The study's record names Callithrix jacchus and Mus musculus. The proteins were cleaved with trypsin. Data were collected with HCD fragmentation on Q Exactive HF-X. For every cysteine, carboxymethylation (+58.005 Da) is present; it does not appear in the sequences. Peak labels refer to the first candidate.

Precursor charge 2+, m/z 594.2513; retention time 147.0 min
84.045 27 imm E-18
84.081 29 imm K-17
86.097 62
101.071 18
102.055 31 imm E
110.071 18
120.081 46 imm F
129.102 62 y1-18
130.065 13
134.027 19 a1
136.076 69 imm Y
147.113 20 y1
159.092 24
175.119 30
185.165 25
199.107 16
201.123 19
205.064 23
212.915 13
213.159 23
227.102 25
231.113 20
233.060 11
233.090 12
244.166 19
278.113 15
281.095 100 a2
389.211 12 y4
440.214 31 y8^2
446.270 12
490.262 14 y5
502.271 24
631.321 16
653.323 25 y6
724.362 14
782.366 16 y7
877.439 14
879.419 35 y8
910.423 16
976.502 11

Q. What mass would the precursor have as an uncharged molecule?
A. The expression (m/z − 1.00728) × 2 evaluates to 1186.488 Da.

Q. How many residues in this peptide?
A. Residues: 10.

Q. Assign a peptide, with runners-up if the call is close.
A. {"CFPEYTGANK": "90%"}

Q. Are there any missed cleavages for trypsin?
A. None were missed.

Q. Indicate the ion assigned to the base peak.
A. m/z 281.095 is a2: the first 2 residues (CF), charge 1+, minus CO.

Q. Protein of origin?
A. Guanine nucleotide-binding protein G(i) subunit alpha-2 (Gnai2, P08752, Mus musculus), residues 287 to 296 (other genes whose proteins hold it: 1).